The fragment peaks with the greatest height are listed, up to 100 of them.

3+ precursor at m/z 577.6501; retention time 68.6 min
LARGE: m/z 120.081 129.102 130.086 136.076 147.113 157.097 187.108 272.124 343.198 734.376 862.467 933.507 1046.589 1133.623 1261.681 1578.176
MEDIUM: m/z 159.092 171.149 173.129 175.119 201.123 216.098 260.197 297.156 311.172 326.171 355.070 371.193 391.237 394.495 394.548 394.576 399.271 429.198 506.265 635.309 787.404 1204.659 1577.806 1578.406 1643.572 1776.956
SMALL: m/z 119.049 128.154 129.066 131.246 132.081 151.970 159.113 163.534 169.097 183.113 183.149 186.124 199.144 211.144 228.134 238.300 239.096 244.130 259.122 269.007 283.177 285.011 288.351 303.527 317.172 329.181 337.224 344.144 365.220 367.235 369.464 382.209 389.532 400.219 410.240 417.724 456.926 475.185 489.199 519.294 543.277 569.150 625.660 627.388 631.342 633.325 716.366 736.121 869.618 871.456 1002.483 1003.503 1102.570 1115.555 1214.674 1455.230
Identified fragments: {"147.113": "y1+", "260.197": "y2+", "391.237": "y3+", "506.265": "y4+", "635.309": "y5+", "734.376": "y6+", "862.467": "y7+", "933.507": "y8+", "1046.589": "y9+", "1133.623": "y10+", "1204.659": "y11+", "1261.681": "y12+", "631.342": "y12++", "157.097": "b2+", "272.124": "b3+", "371.193": "b4+", "130.086": "y1-NH3+", "716.366": "y6-H2O+", "129.102": "a2+", "244.130": "a3+", "343.198": "a4+", "129.066": "internal GA", "171.149": "internal VV-CO", "173.129": "internal SI-CO", "183.113": "internal SI-H2O", "199.144": "internal VV", "201.123": "internal SI", "216.098": "internal GAS", "228.134": "internal VGA", "329.181": "internal GASI", "344.144": "internal VED", "475.185": "internal VEDM", "489.199": "internal EDMI"}
Candidates, best first:
* VGDVVGASIAKVEDMIK: 0.99
Monoisotopic mass: 1729.9284 Da
Share of listed intensity explained: 62%
Backbone bonds with an ion: 15 of 16
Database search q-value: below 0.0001
Protein: Thioredoxin (Q8T9N5)
Observed mass: 1729.928 Da
Stretches of unproven order: V1-G2

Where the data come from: The sample originates from Schistosoma mansoni. The sample: material: esophageal fragment; time: adult, 45 days after mouse infection. enzyme=trypsin.